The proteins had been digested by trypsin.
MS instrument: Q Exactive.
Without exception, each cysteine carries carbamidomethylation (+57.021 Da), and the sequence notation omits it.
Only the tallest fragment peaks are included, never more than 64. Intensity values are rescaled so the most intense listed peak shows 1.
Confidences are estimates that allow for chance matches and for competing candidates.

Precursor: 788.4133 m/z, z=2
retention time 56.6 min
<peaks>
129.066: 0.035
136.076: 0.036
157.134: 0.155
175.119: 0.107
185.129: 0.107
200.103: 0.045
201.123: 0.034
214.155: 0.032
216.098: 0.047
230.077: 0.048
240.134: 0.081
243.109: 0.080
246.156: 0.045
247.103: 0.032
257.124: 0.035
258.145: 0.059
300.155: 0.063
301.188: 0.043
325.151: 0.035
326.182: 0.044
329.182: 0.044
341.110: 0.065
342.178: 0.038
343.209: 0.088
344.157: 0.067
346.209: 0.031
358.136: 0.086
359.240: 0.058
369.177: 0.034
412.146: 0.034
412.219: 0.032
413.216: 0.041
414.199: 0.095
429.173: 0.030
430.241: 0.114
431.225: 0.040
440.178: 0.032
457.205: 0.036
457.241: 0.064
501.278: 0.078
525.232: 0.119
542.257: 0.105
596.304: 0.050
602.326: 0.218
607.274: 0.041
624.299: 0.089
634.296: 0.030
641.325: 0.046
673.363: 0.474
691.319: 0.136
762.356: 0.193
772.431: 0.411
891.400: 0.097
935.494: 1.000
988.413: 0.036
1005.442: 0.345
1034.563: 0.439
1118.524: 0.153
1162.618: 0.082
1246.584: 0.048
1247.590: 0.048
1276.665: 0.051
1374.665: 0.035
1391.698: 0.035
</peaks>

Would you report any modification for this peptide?
No modification to report.

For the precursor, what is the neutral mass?
A neutral mass of 1574.812 Da follows from (m/z − 1.00728) × 2.

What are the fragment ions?
175.12  y1 +R
246.16  y2 +A
343.21  y3 +P
430.24  y4 +S
501.28  y5 +A
602.33  y6 +T
673.36  y7 +A
772.43  y8 +V
935.49  y9 +Y
1034.56  y10 +V
1162.62  y11 +Q
1276.67  y12 +N
1391.70  y13 +D
185.13  b2 +AL
300.16  b3 +D
414.20  b4 +N
542.26  b5 +Q
641.33  b6 +V
326.18  y3-NH3
413.22  y4-NH3
1374.67  y13-NH3
525.23  b5-NH3
624.30  b6-NH3
157.13  a2
230.08  internal DN
243.11  internal NQ
342.18  internal NQV
358.14  internal DNQ
457.21  internal DNQV
136.08  Imm-Y

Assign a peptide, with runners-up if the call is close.
* ALDNQVYVATASPAR (prob. 0.99)
Another precursor seems to contribute: LSGAQINEAGCDLAR, 2+, precursor 787.88. Ions: b2 201.12, b3 258.15, b4 329.18, y3 359.24, b5 457.24, y5 634.30, y6 691.32, y7 762.36, y8 891.40, y9 1005.44, y10 1118.52, y11 1246.58